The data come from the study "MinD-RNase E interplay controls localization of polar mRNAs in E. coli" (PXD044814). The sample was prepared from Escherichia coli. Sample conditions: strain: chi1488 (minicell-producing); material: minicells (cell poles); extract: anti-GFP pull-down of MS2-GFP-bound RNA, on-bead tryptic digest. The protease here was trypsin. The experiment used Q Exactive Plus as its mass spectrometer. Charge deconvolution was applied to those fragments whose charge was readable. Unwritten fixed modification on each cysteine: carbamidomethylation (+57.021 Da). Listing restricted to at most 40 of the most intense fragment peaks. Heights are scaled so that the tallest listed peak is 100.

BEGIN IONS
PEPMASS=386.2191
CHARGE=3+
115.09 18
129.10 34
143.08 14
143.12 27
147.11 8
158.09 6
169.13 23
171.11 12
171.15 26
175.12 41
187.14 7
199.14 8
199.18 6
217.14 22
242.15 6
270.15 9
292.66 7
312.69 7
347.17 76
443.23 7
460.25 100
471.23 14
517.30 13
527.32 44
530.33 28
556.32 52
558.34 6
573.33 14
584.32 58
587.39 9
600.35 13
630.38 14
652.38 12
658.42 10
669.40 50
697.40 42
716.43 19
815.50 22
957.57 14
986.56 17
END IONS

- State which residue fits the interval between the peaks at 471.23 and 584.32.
  The gap equals 113.09 and corresponds to leucine or isoleucine (L/I), which has a residue mass of 113.08.

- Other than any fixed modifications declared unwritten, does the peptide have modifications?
  No.

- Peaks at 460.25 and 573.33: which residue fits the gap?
  The gap equals 113.08 and corresponds to leucine or isoleucine (L/I), which has a residue mass of 113.08.

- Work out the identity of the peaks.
  175.12 (y1 +R), 347.17 (y3 +GD), 460.25 (y4 +I), 573.33 (y5 +I), 471.23 (b4), 584.32 (b5 +L), 292.66 (b5 2+), 697.40 (b6 +I), 158.09 (a2), 556.32 (a5), 669.40 (a6), 143.12 (internal IG-CO), 171.11 (internal IG)

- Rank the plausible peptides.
  GQRELIIGDR (confidence 0.99)

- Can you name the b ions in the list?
  b4, b5 and b6.